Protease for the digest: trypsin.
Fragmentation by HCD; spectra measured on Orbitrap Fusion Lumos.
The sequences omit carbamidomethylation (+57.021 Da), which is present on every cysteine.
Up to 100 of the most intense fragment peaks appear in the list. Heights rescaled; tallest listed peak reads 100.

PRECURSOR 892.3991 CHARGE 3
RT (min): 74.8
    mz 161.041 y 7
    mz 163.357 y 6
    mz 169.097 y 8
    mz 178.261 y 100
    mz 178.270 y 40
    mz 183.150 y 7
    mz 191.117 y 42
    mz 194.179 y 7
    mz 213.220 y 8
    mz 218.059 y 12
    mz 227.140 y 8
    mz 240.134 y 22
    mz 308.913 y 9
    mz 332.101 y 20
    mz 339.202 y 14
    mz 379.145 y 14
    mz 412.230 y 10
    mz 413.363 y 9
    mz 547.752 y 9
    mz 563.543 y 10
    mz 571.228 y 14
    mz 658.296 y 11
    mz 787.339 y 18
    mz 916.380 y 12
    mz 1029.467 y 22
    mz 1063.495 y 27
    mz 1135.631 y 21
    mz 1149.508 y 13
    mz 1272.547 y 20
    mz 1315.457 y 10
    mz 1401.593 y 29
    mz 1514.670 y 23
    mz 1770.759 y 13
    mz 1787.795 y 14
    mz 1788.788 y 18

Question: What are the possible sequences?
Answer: AFCGNPAAVCLLENELEEDMHQK, firm, 99%

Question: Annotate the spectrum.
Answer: 169.097 int PA; 191.117 a2; 218.059 int CG; 240.134 int PAA; 332.101 int CGN; 339.202 int PAAV; 379.145 b3; 412.230 y3; 658.296 y5; 787.339 y6; 916.380 y7; 1029.467 y8; 1063.495 y18²⁺; 1272.547 y10; 1401.593 y11; 1514.670 y12; 1770.759 y14-NH3; 1787.795 y14; 1788.788 y14 iso1

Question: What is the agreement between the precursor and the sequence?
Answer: The m/z should be 892.4015 in theory, so the error is -2.6 ppm.

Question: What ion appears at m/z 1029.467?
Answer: The peak at m/z 1029.467 is assigned to y8, which represents the last 8 residues (LEEDMHQK), charge 1+.

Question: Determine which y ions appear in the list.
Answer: y3, y5, y6, y7, y8, y10, y11, y12, y14 and y18.